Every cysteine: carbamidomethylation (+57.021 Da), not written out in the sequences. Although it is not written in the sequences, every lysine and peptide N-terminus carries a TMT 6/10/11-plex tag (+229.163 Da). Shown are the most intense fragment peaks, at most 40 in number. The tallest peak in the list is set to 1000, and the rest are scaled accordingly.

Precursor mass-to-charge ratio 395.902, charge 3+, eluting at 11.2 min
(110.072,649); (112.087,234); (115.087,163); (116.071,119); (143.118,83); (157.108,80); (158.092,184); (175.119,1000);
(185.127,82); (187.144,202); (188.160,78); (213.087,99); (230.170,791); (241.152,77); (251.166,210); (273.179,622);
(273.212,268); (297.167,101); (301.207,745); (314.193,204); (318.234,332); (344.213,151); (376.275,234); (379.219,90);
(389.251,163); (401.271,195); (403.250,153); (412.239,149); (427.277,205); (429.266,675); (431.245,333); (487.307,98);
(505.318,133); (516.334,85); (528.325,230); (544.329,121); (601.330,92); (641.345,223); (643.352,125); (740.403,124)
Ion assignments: 175.119 (y1+ +R) | 273.179 (y4++ +TLR) | 379.219 (y6++ +PD) | 301.207 (b1+ +A) | 429.266 (b2+ +Q) | 641.345 (b4+ +PD) | 157.108 (y1-H2O+) | 158.092 (y1-NH3+) | 314.193 (y2-NH3+) | 427.277 (y3-NH3+) | 528.325 (y4-NH3+) | 643.352 (y5-NH3+) | 740.403 (y6-NH3+) | 412.239 (b2-NH3+) | 273.212 (a1+) | 401.271 (a2+) | 213.087 (int PD) | 112.087 (immonium R-NH3) | 230.170 (cleaved tag)
Possible identities: {"AQPDTLRR": "99%"}
PTMs: only the fixed ones
Elemental formula: C47[13C]4H89N16[15N]O15
Monoisotopic mass: 1184.6829 Da
Share of listed intensity explained: 63%
Protein match: Rho-related GTP-binding protein RhoG (RHOG, P84095)
Residues: 121-128
Taxon: Homo sapiens
Neutral mass: 1184.684 Da
Order taken from the database: P3-D4, T5-R7

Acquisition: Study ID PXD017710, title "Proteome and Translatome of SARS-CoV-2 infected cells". The biological source of the sample is Homo sapiens. Conditions of this sample: run type: fraction series; material: cells; fraction: 3. The enzyme used for digestion was trypsin. Spectra from Q Exactive HF, fragmentation method HCD.